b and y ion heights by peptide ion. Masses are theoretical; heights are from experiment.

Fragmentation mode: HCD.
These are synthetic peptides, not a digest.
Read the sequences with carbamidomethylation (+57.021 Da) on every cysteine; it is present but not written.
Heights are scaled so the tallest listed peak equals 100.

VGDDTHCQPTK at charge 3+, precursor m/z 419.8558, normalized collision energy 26
147.113|8 [y1]; 157.097|6 [b2]; 345.213|16 [y3]; 551.235|13 [y9++]; 579.746|100 [y10++]

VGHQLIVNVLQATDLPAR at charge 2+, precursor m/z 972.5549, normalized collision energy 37
175.119|29 [y1]; 294.156|58 [b3]; 343.209|21 [y3]; 422.215|50 [b4]; 456.293|100 [y4]; 535.299|56 [b5]; 571.320|4 [y5]; 648.383|24 [b6];
672.367|6 [y6]; 743.405|16 [y7]; 747.451|8 [b7]; 861.494|5 [b8]; 871.463|14 [y8]; 984.547|29 [y9]; 1083.616|24 [y10]; 1197.659|45 [y11];
1296.727|74 [y12]; 1409.811|48 [y13]; 1522.895|28 [y14]; 1650.954|8 [y15]

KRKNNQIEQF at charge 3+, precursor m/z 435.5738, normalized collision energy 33
166.086|100 [y1]; 285.203|3 [b2]; 294.145|1 [y2]; 321.196|12 [b5++]; 385.225|60 [b6++]; 413.298|2 [b3]; 441.767|82 [b7++]; 506.288|62 [b8++];
527.341|3 [b4]; 570.318|22 [b9++]; 641.384|7 [b5]; 769.443|18 [b6]; 882.527|3 [b7]; 1011.569|4 [b8]

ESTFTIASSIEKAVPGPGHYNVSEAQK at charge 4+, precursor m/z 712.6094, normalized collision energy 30
147.113|14 [y1]; 217.082|7 [b2]; 275.171|2 [y2]; 346.208|6 [y3]; 461.893|2 [y13+++]; 538.262|7 [y9++]; 562.283|3 [y5]; 615.299|18 [y11++];
637.327|2 [b19+++]; 643.810|10 [y12++]; 671.013|2 [y19+++]; 683.348|3 [b13++]; 692.336|100 [y13++]; 700.024|15 [y20+++]; 723.703|44 [y21+++]; 741.870|6 [y14++];
761.397|25 [y22+++]; 775.394|8 [y7]; 777.389|7 [y15++]; 781.409|3 [b15++]; 795.080|31 [y23+++]; 841.436|12 [y16++]; 844.103|11 [y24+++]; 858.446|3 [b17++];
877.785|5 [y25+++]; 905.958|9 [y17++]; 938.458|15 [y8]; 962.500|3 [y18++]; 1049.532|7 [y20++]; 1085.050|10 [y21++]; 1383.665|9 [y13]

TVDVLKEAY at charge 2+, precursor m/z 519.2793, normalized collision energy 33
182.081|48 [y1]; 201.123|94 [b2]; 253.118|9 [y2]; 316.150|70 [b3]; 382.161|6 [y3]; 415.219|11 [b4]; 510.256|77 [y4]; 528.303|5 [b5];
623.340|57 [y5]; 722.408|19 [y6]; 785.440|8 [b7]; 837.435|100 [y7]; 856.477|9 [b8]; 936.504|3 [y8]

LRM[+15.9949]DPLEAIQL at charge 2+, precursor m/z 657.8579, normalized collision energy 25
132.102|2 [y1]; 260.160|58 [y2]; 270.192|1 [b2]; 371.699|1 [b6++]; 373.245|9 [y3]; 417.228|1 [b3]; 436.221|10 [b7++]; 444.282|4 [y4];
471.739|100 [b8++]; 528.281|45 [b9++]; 532.255|8 [b4]; 573.324|2 [y5]; 592.311|36 [b10++]; 601.316|1 [y10++]; 629.308|1 [b5]; 742.392|10 [b6];
783.461|2 [y7]; 871.434|25 [b7]; 898.488|1 [y8]; 942.471|73 [b8]; 1045.523|1 [y9]; 1055.555|95 [b9]; 1183.614|4 [b10]; 1201.625|1 [y10]

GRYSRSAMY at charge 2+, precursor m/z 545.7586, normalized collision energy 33
182.081|16 [y1]; 214.130|5 [b2]; 310.667|8 [b5++]; 313.122|7 [y2]; 354.183|4 [b6++]; 377.193|1 [b3]; 389.701|5 [b7++]; 455.222|9 [b8++];
464.225|100 [b4]; 517.248|2 [y8++]; 627.292|1 [y5]; 714.324|9 [y6]; 877.387|17 [y7]